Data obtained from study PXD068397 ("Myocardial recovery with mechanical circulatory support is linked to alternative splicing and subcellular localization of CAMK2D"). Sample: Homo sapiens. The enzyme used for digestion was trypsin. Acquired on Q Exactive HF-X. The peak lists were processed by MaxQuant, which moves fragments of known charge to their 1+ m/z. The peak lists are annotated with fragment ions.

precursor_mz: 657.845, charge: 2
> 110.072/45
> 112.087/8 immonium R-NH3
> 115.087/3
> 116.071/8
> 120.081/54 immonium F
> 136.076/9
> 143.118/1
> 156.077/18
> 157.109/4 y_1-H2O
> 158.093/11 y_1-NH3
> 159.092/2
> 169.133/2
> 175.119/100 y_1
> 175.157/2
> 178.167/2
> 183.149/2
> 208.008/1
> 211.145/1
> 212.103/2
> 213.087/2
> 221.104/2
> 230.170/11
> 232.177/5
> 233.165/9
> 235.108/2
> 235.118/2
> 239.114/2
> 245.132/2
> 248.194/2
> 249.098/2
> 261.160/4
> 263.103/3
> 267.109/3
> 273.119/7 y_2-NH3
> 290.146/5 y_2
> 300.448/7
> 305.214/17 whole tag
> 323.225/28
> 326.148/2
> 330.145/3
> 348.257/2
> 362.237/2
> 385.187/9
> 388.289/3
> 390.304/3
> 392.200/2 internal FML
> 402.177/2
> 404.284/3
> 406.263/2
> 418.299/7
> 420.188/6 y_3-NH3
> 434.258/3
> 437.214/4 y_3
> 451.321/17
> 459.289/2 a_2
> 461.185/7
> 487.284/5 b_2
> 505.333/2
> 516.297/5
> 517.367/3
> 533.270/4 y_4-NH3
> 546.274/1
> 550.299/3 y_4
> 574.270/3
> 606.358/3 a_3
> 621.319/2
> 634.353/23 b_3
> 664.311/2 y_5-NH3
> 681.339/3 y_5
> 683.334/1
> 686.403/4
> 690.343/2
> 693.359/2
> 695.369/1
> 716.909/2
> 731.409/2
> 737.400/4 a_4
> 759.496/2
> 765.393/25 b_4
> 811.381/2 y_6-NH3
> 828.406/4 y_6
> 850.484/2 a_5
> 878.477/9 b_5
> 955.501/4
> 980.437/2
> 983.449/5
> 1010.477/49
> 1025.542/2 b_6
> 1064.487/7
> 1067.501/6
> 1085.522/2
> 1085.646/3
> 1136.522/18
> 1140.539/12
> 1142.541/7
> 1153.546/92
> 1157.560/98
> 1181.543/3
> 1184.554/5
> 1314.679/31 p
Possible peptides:
#1 (tmtpro)-E(-h2o)AFMLFDR: 60%